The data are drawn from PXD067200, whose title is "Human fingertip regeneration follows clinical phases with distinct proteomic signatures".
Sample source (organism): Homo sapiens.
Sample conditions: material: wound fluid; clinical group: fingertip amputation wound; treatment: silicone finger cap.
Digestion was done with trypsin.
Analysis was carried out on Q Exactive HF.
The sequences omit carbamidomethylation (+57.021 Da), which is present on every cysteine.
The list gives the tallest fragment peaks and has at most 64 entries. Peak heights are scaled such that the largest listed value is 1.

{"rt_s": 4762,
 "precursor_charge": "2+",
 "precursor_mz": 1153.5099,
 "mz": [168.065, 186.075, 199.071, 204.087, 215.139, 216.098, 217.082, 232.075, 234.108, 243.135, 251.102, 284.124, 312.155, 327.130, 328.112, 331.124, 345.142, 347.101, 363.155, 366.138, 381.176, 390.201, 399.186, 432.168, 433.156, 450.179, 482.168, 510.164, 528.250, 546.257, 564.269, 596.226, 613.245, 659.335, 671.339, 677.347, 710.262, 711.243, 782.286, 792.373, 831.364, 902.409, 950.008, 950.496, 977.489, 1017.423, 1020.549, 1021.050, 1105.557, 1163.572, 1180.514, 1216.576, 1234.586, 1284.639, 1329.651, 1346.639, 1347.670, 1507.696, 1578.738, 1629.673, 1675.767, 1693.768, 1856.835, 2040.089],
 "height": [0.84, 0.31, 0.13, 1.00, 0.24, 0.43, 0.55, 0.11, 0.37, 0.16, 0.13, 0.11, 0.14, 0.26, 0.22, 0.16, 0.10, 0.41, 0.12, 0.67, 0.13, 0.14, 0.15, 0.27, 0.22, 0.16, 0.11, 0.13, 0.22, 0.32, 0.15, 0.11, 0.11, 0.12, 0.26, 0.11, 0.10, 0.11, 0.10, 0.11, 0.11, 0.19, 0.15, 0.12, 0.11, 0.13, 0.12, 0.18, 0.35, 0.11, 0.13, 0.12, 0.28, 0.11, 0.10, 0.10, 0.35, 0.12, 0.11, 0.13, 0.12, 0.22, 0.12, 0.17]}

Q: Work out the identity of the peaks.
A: 234.108 is y2 | 363.155 is y3 | 450.179 is y4 | 613.245 is y5 | 1629.673 is y14 | 243.135 is b2 | 564.269 is b5 | 677.347 is b6 | 792.373 is b7 | 977.489 is b9 | 1105.557 is b10 | 1234.586 is b11 | 1347.670 is b12 | 1507.696 is b13 | 1578.738 is b14 | 1693.768 is b15 | 1856.835 is b16 | 216.098 is y2-H2O | 217.082 is y2-NH3 | 345.142 is y3-H2O | 432.168 is y4-H2O | 433.156 is y4-NH3 | 596.226 is y5-NH3 | 710.262 is y6-H2O | 711.243 is y6-NH3 | 782.286 is y7-NH3 | 312.155 is b3-H2O | 399.186 is b4-H2O | 546.257 is b5-H2O | 659.335 is b6-H2O | 1216.576 is b11-H2O | 1329.651 is b12-H2O | 1675.767 is b15-H2O | 215.139 is a2 | 232.075 is int CA | 251.102 is int YS | 331.124 is int SEN | 347.101 is int CAD | 510.164 is int CADY

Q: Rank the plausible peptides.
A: ELSSFIDKGQELCADYSENT
Confidence: 99%

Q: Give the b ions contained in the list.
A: b2, b5, b6, b7, b9, b10, b11, b12, b13, b14, b15 and b16.